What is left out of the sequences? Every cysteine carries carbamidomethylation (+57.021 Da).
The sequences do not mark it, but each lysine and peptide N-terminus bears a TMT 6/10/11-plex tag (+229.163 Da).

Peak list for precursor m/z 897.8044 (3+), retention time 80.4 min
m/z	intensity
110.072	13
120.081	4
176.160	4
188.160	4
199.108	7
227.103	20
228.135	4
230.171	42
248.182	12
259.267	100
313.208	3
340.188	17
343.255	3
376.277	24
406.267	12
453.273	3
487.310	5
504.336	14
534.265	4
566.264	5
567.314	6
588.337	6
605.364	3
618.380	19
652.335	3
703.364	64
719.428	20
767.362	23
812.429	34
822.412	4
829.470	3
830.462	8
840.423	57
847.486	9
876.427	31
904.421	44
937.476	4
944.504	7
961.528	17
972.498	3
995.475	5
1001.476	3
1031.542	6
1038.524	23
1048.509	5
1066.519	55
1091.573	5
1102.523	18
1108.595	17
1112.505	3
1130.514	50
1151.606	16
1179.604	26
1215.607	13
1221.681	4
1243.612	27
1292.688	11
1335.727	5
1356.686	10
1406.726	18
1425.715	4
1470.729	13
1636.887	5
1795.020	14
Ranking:
1) M[Oxidation]FQDHPELLNIFNQTNQK (almost certain, 99%)
Intensity explained: 71%
Cleavages seen: 15 of 17
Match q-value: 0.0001
Species: Bacillus subtilis
Neutral mass: 2690.391 Da
Peak labels:
376.277  y1
504.336  y2
618.380  y3
719.428  y4
847.486  y5
961.528  y6
1108.595  y7
1221.681  y8
1335.727  y9
652.335  b3
767.362  b4
904.421  b5
1001.476  b6
1130.514  b7
1243.612  b8
1356.686  b9
1470.729  b10
487.310  y2-NH3
829.470  y5-H2O
830.462  y5-NH3
944.504  y6-NH3
1091.573  y7-NH3
588.337  b3-CH4SO
703.364  b4-CH4SO
840.423  b5-CH4SO
937.476  b6-CH4SO
1066.519  b7-CH4SO
1112.505  b7-H2O
1179.604  b8-CH4SO
1292.688  b9-CH4SO
1406.726  b10-CH4SO
876.427  a5
1102.523  a7
1215.607  a8
340.188  PEL internal
453.273  PELL internal
567.314  PELLN internal
110.072  imm(H)
120.081  imm(F)
230.171  intact tag

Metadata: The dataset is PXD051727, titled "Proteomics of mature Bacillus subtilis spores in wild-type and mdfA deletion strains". The biological source of the sample is Bacillus subtilis PY79. Sample conditions: strain: PY79; material: mature spores; extract: high pH reversed-phase peptide fraction; fraction: 6. Digest: trypsin. The mass spectrometer was Orbitrap Fusion.